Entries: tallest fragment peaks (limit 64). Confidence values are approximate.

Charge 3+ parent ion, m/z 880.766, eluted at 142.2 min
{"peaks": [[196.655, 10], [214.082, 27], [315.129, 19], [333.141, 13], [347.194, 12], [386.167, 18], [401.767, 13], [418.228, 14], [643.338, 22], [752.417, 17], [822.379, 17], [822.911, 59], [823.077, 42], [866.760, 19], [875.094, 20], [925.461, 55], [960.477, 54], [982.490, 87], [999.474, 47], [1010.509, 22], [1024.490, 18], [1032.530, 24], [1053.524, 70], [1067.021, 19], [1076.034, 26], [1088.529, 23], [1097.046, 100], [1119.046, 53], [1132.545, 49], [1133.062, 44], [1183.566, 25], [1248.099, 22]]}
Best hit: SSGTASSVAFTPLQGLEIVNPQAAEK with a calcium ion in place of two protons (+37.947 Da) (unlocalised) - 0.40
Neutral mass: 2639.276 Da
Ion assignments: y18²⁺ 982.490, y15²⁺ 822.911, y21²⁺ 1119.046, b3-H2O 214.082, y6 643.338, prec-NH3³⁺ 875.094, b4-H2O 315.129, y20-NH3²⁺ 1067.021, b5-H2O 386.167, y4 418.228, b4 333.141, y3 347.194

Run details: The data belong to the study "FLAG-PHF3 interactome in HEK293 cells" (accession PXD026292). Sample source (organism): Homo sapiens. The sample: strain: HEK293T; material: cells (anti-FLAG immunoprecipitate); treatment: empty vector control; time: 48 h after transfection; extract: glycine eluate, trypsin digest. The peptides result from digestion with trypsin. Acquired on Q Exactive with HCD.